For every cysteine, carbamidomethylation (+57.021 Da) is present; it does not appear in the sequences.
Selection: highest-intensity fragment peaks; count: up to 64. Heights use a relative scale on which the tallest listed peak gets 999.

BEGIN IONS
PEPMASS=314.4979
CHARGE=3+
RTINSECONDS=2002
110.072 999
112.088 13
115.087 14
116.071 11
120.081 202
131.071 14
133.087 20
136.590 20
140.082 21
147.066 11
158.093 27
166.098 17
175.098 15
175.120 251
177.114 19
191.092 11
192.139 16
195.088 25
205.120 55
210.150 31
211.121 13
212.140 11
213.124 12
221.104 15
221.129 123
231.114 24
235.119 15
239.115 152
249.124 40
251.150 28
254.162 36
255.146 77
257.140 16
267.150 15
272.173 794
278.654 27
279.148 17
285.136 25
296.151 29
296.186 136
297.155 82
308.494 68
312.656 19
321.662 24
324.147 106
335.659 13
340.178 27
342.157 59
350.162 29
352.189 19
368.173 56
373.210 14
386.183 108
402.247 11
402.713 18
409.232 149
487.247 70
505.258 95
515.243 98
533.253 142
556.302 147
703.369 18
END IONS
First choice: HTFFHPR 0.99
Share of listed intensity explained: 81% | Bonds covered: 6 of 6 | Taxon: Homo sapiens | Observed mass: 940.472 Da
Peak annotations:
mz,ion
175.120,y1+
272.173,y2+
136.590,y2++
409.232,y3+
205.120,y3++
556.302,y4+
278.654,y4++
703.369,y5+
352.189,y5++
402.713,y6++
239.115,b2+
386.183,b3+
533.253,b4+
335.659,b5++
158.093,y1-NH3+
254.162,y2-H2O+
255.146,y2-NH3+
221.104,b2-H2O+
368.173,b3-H2O+
515.243,b4-H2O+
211.121,a2+
505.258,a4+
308.494,parent-H2O+++
221.129,internal TF-CO
231.114,internal TF-H2O
235.119,internal HP
249.124,internal TF
257.140,internal FH-CO
285.136,internal FH
110.072,Imm-H
112.088,Imm-R-NH3
120.081,Imm-F

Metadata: Sample origin: Homo sapiens. The sample was digested using trypsin. Fragment ions were generated by HCD.